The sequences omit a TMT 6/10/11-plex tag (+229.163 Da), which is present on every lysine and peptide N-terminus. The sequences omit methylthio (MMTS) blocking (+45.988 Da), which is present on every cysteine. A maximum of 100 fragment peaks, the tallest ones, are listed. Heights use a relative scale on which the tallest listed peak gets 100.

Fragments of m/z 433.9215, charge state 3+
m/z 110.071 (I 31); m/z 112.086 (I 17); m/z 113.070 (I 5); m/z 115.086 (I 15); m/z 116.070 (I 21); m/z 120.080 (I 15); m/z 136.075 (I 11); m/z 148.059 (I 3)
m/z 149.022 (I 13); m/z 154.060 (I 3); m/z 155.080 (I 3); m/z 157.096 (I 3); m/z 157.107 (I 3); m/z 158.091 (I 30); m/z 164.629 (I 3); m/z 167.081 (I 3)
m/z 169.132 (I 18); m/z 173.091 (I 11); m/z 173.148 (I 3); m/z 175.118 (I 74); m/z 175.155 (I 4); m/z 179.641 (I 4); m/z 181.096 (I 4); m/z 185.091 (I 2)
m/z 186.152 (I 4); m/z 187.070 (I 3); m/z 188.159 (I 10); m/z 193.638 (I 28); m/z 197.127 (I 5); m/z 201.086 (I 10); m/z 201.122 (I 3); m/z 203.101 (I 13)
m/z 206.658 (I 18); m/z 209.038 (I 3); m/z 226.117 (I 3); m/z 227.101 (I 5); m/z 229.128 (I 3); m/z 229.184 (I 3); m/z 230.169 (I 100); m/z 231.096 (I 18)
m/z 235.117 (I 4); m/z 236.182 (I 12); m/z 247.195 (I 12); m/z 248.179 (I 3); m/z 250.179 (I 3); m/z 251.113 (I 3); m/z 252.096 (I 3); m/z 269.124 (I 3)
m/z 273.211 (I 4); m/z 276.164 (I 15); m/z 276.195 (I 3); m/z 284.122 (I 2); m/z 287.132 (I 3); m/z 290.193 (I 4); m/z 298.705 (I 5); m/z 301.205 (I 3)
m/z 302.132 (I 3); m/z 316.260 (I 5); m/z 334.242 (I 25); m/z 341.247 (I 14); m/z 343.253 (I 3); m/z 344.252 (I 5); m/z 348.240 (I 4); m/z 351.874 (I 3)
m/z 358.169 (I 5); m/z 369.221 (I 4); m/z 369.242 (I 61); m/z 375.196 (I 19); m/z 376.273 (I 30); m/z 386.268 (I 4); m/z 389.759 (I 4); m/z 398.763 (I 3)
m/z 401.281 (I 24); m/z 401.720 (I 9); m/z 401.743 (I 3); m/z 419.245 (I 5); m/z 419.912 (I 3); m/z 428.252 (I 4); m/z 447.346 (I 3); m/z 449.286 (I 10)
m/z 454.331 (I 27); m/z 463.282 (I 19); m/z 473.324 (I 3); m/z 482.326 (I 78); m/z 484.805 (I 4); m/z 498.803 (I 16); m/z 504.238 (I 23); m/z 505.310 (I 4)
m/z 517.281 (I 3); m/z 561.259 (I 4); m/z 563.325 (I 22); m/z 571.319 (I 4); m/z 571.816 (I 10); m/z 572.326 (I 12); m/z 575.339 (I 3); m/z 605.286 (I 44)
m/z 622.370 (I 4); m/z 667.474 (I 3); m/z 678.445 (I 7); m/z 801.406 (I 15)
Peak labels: y1 (175.12); y3 (375.20); y4 (504.24); y5 (605.29); y7 (801.41); b1 (386.27); b1++ (193.64); b2++ (250.18); b3++ (298.71); b4++ (348.24); b5++ (398.76); b6++ (463.28); b7++ (498.80); b8++ (563.33); y1-H2O (157.11); y1-NH3 (158.09); y2-NH3 (287.13); y3-NH3 (358.17); b2-NH3 (482.33); b3-NH3++ (290.19); b4-NH3 (678.45); b5-H2O++ (389.76); int(TEA-H2O) (284.12); int(TEA) (302.13); immonium R-NH3 (112.09); intact tag (230.17)
Peptide call: RLPVTEAER, 0.99
Molecular formula: C53[13C]4H99N16[15N]O17; Theoretical neutral mass: 1298.7509 Da; Precursor error: -6.4 ppm; Share of listed intensity explained: 46%; Cleavages seen: 8 of 8; Protein match: Torsin-1A-interacting protein 2 (Tor1aip2, Q6P752); Location: 288-296; Species: Rattus norvegicus; Stretches of unproven order: none

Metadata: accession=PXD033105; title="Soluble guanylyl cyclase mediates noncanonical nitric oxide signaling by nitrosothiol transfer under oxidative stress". The study's record names Mus musculus and Rattus norvegicus. Proteins digested with trypsin, TMT 10-plex labelled, pooled, high-pH RP fractionated; biotinylated (formerly S-nitrosated) peptides enriched by avidin affinity; nano-LC C18 on Orbitrap, data-dependent CID MS/MS. enzyme=trypsin. Spectra from Q Exactive HF.